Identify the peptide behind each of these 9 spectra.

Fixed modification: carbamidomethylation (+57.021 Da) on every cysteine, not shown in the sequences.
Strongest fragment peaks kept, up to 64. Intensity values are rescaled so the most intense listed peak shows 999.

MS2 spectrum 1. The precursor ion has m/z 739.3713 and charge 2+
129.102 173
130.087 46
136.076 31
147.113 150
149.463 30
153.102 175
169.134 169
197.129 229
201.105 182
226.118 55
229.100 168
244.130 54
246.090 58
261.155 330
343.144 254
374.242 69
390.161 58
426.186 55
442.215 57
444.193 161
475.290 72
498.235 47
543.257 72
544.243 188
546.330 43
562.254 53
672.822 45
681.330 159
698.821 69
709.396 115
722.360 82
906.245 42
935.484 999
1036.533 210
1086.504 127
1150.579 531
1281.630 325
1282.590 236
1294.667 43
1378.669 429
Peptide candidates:
1) VPMNTPEYATINK [secure]
Formula: C65H104N16O21S; From protein: Coiled-coil domain-containing protein AGAP005037 isoform X1 (LOC113504335, A0A7E5WNY7); Precursor neutral mass: 1476.728 Da
Labelled peaks:
147.113	y1
261.155	y2
374.242	y3
475.290	y4
546.330	y5
709.396	y6
935.484	y8
1036.533	y9
1150.579	y10
1281.630	y11
1378.669	y12
197.129	b2
442.215	b4
543.257	b5
129.102	y1-18
130.087	y1-17
244.130	y2-17
681.330	y12-17^2
1086.504	b10-18
169.134	a2
201.105	PM-28 internal
229.100	PM internal
246.090	MN internal
343.144	PMN internal
444.193	PMNT internal
562.254	PEYAT internal
136.076	imm Y

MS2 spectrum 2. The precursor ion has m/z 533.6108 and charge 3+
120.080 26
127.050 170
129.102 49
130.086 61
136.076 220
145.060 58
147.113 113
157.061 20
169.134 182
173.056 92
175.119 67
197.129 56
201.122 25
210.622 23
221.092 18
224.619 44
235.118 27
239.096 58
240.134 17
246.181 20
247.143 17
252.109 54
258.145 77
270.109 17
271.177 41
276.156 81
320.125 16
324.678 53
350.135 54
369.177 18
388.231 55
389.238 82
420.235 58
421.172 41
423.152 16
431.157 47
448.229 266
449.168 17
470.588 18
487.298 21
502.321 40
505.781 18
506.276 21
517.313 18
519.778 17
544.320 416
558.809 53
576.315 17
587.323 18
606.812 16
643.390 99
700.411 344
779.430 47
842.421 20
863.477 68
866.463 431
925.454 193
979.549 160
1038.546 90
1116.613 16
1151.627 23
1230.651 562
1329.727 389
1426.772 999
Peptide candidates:
1) GDPVGGHISNYLLEK [secure]
Formula: C71H111N19O23; Precursor neutral mass: 1597.811 Da
Labelled peaks:
147.113	y1
276.156	y2
389.238	y3
502.321	y4
779.430	y6
866.463	y7
979.549	y8
1116.613	y9
558.809	y9^2
587.323	y10^2
1230.651	y11
1329.727	y12
1426.772	y13
173.056	b2
270.109	b3
369.177	b4
129.102	y1-18
130.086	y1-17
258.145	y2-18
145.060	a2
169.134	PV-28 internal
197.129	PV internal
201.122	IS internal
252.109	GGH internal
448.229	PVGGH internal
136.076	imm Y

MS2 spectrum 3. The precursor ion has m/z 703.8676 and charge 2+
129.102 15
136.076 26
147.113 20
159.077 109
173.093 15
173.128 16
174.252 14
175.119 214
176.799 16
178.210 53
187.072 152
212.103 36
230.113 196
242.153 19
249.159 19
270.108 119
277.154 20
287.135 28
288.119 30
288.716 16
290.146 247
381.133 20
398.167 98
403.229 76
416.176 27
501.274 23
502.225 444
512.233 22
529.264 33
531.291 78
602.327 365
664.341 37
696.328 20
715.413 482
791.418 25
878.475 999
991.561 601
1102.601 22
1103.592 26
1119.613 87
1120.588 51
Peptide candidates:
1) DATQLYLAQIDR [secure]
Formula: C61H99N17O21; From protein: Gem-associated protein 5-like (LOC113507272, A0A7E5WYK4); Precursor neutral mass: 1405.721 Da
Labelled peaks:
175.119	y1
290.146	y2
403.229	y3
531.291	y4
602.327	y5
715.413	y6
878.475	y7
991.561	y8
1119.613	y9
187.072	b2
288.119	b3
416.176	b4
529.264	b5
1102.601	y9-17
270.108	b3-18
398.167	b4-18
512.233	b5-17
159.077	a2
173.093	AT internal
212.103	TQ-18 internal
230.113	TQ internal
242.153	QL internal
249.159	LY-28 internal
277.154	LY internal
136.076	imm Y

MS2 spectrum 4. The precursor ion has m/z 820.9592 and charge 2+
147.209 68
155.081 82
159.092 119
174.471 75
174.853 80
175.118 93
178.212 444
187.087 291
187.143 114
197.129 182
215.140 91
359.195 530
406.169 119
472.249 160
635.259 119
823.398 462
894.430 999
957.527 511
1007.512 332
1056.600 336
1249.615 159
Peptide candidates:
1) ITAEGLVEVTGLVPDK [probable]
Formula: C73H125N17O25; From protein: Replication factor C subunit 4 (LOC113492824, A0A7E5VDE4); Precursor neutral mass: 1639.904 Da
Labelled peaks:
359.195	y3
957.527	y9
1056.600	y10
215.140	b2
472.249	b5
197.129	b2-18
187.143	a2

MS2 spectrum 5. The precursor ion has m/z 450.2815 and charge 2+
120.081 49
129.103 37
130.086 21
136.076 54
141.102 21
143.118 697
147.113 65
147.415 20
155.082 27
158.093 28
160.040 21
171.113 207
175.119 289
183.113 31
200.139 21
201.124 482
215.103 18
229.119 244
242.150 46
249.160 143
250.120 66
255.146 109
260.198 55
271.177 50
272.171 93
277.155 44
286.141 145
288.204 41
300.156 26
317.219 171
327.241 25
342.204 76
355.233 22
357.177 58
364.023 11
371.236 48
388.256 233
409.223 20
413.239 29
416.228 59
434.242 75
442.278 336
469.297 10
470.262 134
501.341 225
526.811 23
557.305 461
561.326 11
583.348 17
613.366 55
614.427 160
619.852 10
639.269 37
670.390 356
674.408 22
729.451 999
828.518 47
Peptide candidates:
1) AVDIIAGLK [secure]
Formula: C41H74N10O12; Precursor neutral mass: 898.548 Da
Labelled peaks:
147.113	y1
260.198	y2
317.219	y3
388.256	y4
501.341	y5
614.427	y6
729.451	y7
828.518	y8
171.113	b2
286.141	b3
583.348	b6
129.103	y1-18
130.086	y1-17
143.118	a2
201.124	DI-28 internal
215.103	VD internal
229.119	DI internal
242.150	IAG internal
342.204	DII internal
355.233	IIAG internal
413.239	DIIA internal

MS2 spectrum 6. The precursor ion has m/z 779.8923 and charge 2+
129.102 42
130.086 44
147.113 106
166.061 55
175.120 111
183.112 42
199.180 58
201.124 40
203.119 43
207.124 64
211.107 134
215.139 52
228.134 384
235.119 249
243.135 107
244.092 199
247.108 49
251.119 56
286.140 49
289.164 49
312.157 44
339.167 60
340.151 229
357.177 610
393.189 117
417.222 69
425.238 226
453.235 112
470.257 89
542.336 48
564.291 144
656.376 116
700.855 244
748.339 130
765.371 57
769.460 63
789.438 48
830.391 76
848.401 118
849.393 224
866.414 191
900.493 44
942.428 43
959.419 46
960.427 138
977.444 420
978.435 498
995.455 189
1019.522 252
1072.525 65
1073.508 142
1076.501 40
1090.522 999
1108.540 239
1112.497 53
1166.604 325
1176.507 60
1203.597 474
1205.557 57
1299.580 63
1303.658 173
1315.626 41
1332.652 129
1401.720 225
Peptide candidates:
1) SAPHFTETALDEIK [secure]
Formula: C69H107N17O24; Precursor neutral mass: 1557.770 Da
Labelled peaks:
147.113	y1
789.438	y7
1019.522	y9
1166.604	y10
1303.658	y11
700.855	y12^2
393.189	b4
942.428	b9
1299.580	b12
129.102	y1-18
130.086	y1-17
228.134	a3

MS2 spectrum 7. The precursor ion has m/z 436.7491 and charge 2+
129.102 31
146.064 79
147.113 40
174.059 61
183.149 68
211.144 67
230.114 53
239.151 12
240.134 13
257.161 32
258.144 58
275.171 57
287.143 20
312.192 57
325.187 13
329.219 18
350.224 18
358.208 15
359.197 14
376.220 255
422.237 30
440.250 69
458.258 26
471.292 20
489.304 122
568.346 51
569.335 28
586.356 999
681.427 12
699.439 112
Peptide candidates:
1) [Acetyl]-MLPLTQK [secure]
Formula: C39H69N9O11S; Precursor neutral mass: 871.484 Da
Labelled peaks:
147.113	y1
275.171	y2
376.220	y3
489.304	y4
586.356	y5
699.439	y6
350.224	y6^2
174.059	b1
287.143	b2
129.102	y1-18
257.161	y2-18
258.144	y2-17
358.208	y3-18
359.197	y3-17
471.292	y4-18
568.346	y5-18
569.335	y5-17
681.427	y6-18
146.064	a1
183.149	LP-28 internal
211.144	LP internal
230.114	TQ internal
312.192	PLT internal
440.250	PLTQ internal

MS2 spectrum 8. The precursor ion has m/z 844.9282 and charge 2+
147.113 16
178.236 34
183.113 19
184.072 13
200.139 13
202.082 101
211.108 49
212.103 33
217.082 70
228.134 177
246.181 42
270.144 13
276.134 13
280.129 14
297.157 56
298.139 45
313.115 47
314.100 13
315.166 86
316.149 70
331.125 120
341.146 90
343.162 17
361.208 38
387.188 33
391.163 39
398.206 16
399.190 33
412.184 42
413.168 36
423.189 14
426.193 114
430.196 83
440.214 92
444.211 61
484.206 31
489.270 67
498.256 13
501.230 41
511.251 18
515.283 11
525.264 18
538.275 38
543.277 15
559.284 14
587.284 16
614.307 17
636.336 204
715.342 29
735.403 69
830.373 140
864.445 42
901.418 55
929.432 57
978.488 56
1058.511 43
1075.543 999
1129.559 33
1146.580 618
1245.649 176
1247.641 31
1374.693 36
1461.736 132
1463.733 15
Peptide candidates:
1) INSEVAPNEVFQDVK [secure]
Formula: C74H117N19O26; From protein: UMP-CMP kinase (LOC113505327, A0A7E5WT56); Precursor neutral mass: 1687.842 Da
Labelled peaks:
147.113	y1
246.181	y2
361.208	y3
489.270	y4
636.336	y5
735.403	y6
864.445	y7
978.488	y8
1075.543	y9
538.275	y9^2
1146.580	y10
1245.649	y11
1374.693	y12
1461.736	y13
228.134	b2
315.166	b3
444.211	b4
543.277	b5
1058.511	y9-17
1129.559	y10-17
211.108	b2-17
297.157	b3-18
298.139	b3-17
525.264	b5-18
200.139	a2
515.283	a5
184.072	NS-18 internal
202.082	NS internal
212.103	PN internal
217.082	SE internal
276.134	FQ internal
313.115	NSE-18 internal
316.149	SEV internal
331.125	NSE internal
341.146	PNE internal
343.162	NEV internal
387.188	SEVA internal
391.163	FQD internal
412.184	APNE internal
430.196	NSEV internal
440.214	PNEV internal
587.284	PNEVF internal
715.342	PNEVFQ internal

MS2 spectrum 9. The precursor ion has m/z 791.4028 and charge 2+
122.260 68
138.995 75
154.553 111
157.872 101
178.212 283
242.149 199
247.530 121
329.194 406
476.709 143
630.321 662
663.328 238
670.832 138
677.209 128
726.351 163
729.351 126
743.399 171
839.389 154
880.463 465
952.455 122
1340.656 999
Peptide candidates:
1) IQGSSTQHITEAPGR [probable]
Formula: C65H108N22O24; Precursor neutral mass: 1580.791 Da
Labelled peaks:
329.194	y3
630.321	y6
743.399	y7
880.463	y8
1340.656	y13
670.832	y13^2
242.149	b2
726.351	y14-17^2

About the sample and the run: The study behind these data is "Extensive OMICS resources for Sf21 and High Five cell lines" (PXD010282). The study's record names Spodoptera frugiperda and Trichoplusia ni. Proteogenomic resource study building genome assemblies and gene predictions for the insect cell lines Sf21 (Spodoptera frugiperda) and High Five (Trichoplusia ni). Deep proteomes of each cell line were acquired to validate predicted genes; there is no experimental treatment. For digestion, trypsin was used. Peaks come from MaxQuant's processed lists, in which most multiply charged fragments are given as 1+.